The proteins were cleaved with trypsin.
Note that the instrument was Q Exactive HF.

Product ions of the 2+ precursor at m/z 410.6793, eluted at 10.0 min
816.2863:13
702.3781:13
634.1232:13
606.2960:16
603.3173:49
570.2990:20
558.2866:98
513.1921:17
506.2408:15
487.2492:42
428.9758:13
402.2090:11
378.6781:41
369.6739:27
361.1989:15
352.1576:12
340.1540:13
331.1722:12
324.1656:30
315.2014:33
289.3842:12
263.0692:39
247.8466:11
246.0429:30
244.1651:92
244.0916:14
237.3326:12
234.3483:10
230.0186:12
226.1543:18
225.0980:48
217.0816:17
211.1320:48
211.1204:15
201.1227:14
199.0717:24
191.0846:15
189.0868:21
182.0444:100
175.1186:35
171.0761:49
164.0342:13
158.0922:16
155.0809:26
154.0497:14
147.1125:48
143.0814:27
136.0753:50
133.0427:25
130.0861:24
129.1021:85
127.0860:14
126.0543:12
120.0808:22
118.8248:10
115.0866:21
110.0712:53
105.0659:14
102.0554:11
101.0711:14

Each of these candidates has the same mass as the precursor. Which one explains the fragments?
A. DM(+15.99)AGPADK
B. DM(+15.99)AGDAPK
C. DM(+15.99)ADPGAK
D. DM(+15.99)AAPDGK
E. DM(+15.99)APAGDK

B
Matches among the b and y ions: 4 for A, 6 for B, 4 for C, 4 for D and 4 for E.

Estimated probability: 0.99
Ion assignments:
m/z 129.1021: y1-18
m/z 130.0861: y1-17
m/z 147.1125: y1
m/z 199.0717: b2-64
m/z 226.1543: y2-18
m/z 244.0916: internal AGD
m/z 244.1651: y2
m/z 263.0692: b2
m/z 315.2014: y3
m/z 378.6781: parent-64^2
m/z 487.2492: y5
m/z 513.1921: b6-64
m/z 558.2866: y6